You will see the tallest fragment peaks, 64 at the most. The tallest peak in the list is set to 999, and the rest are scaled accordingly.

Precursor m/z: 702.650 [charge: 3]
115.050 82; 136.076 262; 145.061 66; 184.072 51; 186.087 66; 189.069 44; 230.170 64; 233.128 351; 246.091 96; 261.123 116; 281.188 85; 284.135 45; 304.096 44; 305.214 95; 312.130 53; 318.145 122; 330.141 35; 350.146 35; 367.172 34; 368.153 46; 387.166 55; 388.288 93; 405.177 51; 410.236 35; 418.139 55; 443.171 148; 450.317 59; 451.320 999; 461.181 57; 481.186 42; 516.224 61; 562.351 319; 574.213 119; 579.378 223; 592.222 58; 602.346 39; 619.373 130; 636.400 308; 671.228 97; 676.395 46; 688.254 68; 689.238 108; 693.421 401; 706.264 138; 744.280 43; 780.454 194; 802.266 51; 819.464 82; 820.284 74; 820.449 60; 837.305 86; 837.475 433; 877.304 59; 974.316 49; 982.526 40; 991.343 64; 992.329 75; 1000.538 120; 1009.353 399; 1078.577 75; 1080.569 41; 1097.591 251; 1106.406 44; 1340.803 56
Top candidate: MGGGGTMNMGDPYGSGGQK(+304.21)
Confidence: 0.99
Formula: C79[13C]7H137N23[15N]2O30S3
Theoretical neutral mass: 2104.9301 Da
Protein match: Splicing factor proline and glutamine rich (Sfpq, A0ABZ3NND6)
Protein positions: 625-643
Measured neutral mass: 2104.928 Da
Matched peaks: {"115.050": "internal GG", "136.076": "imm(Y)", "145.061": "internal GS", "186.087": "internal GQ", "189.069": "b(2)", "233.128": "internal PY-28", "246.091": "b(3)", "261.123": "internal PY", "304.096": "internal MGD", "305.214": "whole tag", "318.145": "internal PYG", "330.141": "internal SGGQ", "405.177": "internal PYGS", "410.236": "y(6)-18^2", "418.139": "internal NMGD", "443.171": "b(6)-18", "451.320": "y(1)", "461.181": "b(6)", "562.351": "y(2)-17", "574.213": "b(7)-18", "579.378": "y(2)", "592.222": "b(7)", "619.373": "y(3)-17", "636.400": "y(3)", "676.395": "y(4)-17", "688.254": "b(8)-18", "689.238": "b(8)-17", "693.421": "y(4)", "706.264": "b(8)", "780.454": "y(5)", "819.464": "y(6)-18", "820.284": "b(9)-17", "820.449": "y(6)-17", "837.305": "b(9)", "837.475": "y(6)", "877.304": "b(10)-17", "982.526": "y(7)-18", "991.343": "b(11)-18", "992.329": "b(11)-17", "1000.538": "y(7)", "1009.353": "b(11)", "1080.569": "y(8)-17", "1097.591": "y(8)", "1106.406": "b(12)"}

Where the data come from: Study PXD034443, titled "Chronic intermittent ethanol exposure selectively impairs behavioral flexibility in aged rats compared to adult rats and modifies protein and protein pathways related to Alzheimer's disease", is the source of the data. The analysed material came from Rattus norvegicus. Sample details: material: hippocampus; time: young adult (8 weeks old at start); tmt mix: ethanol gavage and water gavage rats; fraction: 16. enzyme=trypsin. Tandem mass spectra were obtained on Q Exactive HF.